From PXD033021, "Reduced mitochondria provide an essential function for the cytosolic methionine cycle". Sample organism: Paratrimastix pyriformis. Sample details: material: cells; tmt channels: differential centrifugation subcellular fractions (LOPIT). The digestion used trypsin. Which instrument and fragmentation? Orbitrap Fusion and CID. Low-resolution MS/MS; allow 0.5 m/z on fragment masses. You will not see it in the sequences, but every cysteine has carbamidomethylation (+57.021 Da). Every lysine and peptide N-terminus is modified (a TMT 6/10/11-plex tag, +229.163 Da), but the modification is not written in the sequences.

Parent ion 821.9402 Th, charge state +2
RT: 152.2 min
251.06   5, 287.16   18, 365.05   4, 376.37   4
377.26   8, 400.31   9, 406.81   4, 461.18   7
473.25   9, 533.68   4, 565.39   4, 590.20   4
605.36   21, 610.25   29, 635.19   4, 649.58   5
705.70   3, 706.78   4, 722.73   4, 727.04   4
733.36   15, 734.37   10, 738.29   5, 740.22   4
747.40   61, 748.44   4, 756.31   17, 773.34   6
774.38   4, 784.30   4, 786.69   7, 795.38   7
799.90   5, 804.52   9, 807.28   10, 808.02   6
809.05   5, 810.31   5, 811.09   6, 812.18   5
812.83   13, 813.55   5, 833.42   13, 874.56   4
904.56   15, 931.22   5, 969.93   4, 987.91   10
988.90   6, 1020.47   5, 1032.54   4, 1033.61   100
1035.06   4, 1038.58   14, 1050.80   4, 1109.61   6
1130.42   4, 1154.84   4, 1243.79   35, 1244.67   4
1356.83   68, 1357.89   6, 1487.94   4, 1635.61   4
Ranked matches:
1) FLDEVAEPILHM: firm
Mods: only the fixed ones; Chemical formula: C73[13C]4H120N15[15N]O21S; Mass error: +1.2 ppm; Explained intensity: 61%; Bond coverage: 8 of 11; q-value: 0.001; Neutral mass: 1641.866 Da; Order not shown by the fragments: L2-D3, E4-V5, P8-I9
Peak annotations:
y2 +HM	287.16
y3 +L	400.31
y5 +PI	610.25
y9	1038.58
b1 +F	377.26
b3 +LD	605.36
b5 +EV	833.42
b6 +A	904.56
b7 +E	1033.61
b9 +PI	1243.79
b10 +L	1356.83
b11 2+ +H	747.40
y9-H2O	1020.47
p-H2O 2+	812.83
b9 isotope	1244.67
b10 isotope	1357.89